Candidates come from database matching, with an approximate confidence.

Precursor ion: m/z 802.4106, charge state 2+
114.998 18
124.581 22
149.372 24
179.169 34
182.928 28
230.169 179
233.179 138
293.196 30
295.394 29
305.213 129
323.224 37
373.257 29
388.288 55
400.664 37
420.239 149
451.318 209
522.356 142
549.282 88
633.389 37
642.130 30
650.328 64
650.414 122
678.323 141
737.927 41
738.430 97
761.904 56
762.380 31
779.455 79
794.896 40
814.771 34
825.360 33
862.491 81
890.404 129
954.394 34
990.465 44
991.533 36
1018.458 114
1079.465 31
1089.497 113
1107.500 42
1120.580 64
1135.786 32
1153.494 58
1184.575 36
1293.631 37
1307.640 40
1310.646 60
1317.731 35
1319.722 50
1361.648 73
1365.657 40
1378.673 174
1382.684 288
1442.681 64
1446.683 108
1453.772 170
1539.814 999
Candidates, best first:
1) (tmtpro)-DEEM(ox)EQAK(tmtpro) (99%)
Matched intensity: 36%
Bonds covered: 7 of 7
Observed mass: 1602.807 Da
Labelled peaks: 451.318 (y1+); 420.239 (b1+); 522.356 (y2+); 678.323 (b3+); 305.213 (whole tag); 890.404 (b5-CH4SO+); 650.414 (y3+); 1018.458 (b6-CH4SO+); 1089.497 (b7-CH4SO+); 549.282 (b2+); 862.491 (y5-CH4SO+); 779.455 (y4+); 1120.580 (y7-CH4SO+); 650.328 (a3+); 1153.494 (b7+); 633.389 (y3-NH3+); 1184.575 (y7+); 991.533 (y6-CH4SO+); 954.394 (b5+); 825.360 (b4+)

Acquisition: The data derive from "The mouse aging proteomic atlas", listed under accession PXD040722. Taxonomy: Mus musculus. Sample conditions: strain: C57BL/6J; genotype: wild type; mixed in run: ages 6, 15, 24 and 30 months. Proteins were proteolysed with trypsin. For these measurements the instrument was Orbitrap Fusion Lumos.